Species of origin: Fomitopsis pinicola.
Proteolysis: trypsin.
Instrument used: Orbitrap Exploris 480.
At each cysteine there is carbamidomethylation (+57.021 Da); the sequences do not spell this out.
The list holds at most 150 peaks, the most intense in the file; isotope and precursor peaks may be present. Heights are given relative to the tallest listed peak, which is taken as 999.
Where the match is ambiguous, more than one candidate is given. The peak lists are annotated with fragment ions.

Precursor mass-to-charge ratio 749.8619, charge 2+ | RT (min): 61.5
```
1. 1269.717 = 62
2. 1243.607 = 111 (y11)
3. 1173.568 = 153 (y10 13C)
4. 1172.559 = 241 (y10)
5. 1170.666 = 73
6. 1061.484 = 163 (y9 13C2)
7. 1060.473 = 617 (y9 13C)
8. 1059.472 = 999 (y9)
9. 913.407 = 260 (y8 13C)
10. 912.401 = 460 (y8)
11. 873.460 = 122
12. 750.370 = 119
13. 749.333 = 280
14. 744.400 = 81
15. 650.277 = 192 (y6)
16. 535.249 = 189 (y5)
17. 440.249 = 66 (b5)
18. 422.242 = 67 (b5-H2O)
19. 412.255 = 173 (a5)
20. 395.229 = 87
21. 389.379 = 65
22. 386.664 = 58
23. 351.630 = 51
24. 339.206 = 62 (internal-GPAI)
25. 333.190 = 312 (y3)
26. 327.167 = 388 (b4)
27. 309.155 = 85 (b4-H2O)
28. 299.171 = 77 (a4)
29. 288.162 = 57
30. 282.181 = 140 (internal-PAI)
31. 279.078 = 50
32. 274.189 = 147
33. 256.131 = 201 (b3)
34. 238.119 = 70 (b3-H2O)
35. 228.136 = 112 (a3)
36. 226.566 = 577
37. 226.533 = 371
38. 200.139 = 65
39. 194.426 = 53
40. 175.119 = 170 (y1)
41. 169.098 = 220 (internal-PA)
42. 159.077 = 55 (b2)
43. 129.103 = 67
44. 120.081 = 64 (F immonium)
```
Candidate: TGPAIFYVDSDGTR
Posterior probability: 99%
Molecular formula: C66H99N17O23
Theoretical neutral mass: 1497.7100 Da
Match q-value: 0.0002
Measured neutral mass: 1497.709 Da
Order taken from the database: T1-G2, Y7-V8, S10-D11, G12-T13